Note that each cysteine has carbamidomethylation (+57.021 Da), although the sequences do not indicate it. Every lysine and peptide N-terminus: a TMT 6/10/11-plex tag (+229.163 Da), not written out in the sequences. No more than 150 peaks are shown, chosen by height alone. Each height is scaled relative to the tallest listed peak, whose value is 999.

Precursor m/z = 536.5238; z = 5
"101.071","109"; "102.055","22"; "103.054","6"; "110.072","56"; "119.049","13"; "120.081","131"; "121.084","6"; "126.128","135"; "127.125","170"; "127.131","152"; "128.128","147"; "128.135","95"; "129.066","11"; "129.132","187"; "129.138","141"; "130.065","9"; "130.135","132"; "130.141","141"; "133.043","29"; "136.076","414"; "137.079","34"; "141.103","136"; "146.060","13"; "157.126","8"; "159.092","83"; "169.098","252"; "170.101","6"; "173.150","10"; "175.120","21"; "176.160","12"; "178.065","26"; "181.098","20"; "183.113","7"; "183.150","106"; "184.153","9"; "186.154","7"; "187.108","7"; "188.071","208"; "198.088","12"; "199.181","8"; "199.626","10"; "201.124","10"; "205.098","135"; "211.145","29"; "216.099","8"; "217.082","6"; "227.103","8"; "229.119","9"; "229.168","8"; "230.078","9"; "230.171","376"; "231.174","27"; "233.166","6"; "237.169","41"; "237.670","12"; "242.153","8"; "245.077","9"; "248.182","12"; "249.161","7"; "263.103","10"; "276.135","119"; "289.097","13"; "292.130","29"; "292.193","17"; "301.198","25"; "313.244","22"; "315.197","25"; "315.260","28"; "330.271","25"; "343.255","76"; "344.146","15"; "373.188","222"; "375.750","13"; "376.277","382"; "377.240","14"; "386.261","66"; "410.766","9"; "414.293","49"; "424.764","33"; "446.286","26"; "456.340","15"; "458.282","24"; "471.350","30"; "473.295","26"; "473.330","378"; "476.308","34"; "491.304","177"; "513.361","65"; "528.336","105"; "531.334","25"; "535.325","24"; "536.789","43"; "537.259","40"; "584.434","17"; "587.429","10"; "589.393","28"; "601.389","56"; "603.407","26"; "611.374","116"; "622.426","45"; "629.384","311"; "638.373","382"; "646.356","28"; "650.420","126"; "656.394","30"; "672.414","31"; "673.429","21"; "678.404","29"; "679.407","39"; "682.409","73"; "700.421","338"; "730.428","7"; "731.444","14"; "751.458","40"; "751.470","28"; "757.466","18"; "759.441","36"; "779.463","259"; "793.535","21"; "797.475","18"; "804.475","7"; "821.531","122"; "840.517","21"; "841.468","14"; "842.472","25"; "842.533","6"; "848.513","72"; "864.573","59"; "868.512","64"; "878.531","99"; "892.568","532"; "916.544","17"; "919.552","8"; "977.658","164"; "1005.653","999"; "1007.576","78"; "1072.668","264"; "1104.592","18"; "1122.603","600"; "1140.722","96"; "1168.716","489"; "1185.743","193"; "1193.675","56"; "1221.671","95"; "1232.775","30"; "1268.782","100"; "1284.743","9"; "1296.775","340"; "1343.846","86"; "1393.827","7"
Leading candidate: LLGHEVEDVIIKCQLPK
Conf.: almost certain, 98%
Other possibilities: none
Modifications: only the fixed ones
Calculated monoisotopic mass: 2677.5809 Da
Precursor mass error: +0.6 ppm
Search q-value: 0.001
Protein match: Regulator of nonsense transcripts 1 (UPF1, Q92900)
Taxon: Homo sapiens
Stretches of unproven order: I10-L15
Peak annotations:
- immonium Q, 101.071
- immonium E, 102.055
- immonium H, 110.072
- reporter ion, 126.128
- reporter ion, 127.125
- reporter ion, 127.131
- reporter ion, 128.128
- reporter ion, 128.135
- reporter ion, 129.132
- reporter ion, 129.138
- reporter ion, 130.135
- reporter ion, 130.141
- immonium C(cam), 133.043
- cleaved tag, 230.171
- cleaved tag+i, 231.174
- y2²⁺, 237.169
- y2²⁺+i, 237.670
- a1, 315.260
- b1, 343.255
- internal VED, 344.146
- y1, 376.277
- b2, 456.340
- y2, 473.330
- b3, 513.361
- internal IIK, 584.434
- a4, 622.426
- internal KCQ, 646.356
- b4, 650.420
- a5, 751.470
- internal IKCQ, 759.441
- b5, 779.463
- b6, 878.531
- b7, 1007.576
- b8-H2O, 1104.592
- b8, 1122.603
- a9, 1193.675
- b9, 1221.671

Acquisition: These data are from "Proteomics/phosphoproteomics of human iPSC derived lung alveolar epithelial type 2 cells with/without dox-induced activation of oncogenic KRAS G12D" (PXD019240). Sample source (organism): Homo sapiens. Experimental condition: strain: iPSC line with NKX2-1 GFP and SFTPC tdTomato reporters; material: iPSC-derived alveolar epithelial type 2 cells; genotype: doxycycline-inducible KRAS G12D in AAVS1; extract: whole proteome; tmt mix: doxycycline vs vehicle. Protease used: trypsin. Tandem mass spectra were obtained on Q Exactive HF-X. Fragment m/z values are singly charged equivalents where a charge could be assigned, and as recorded otherwise.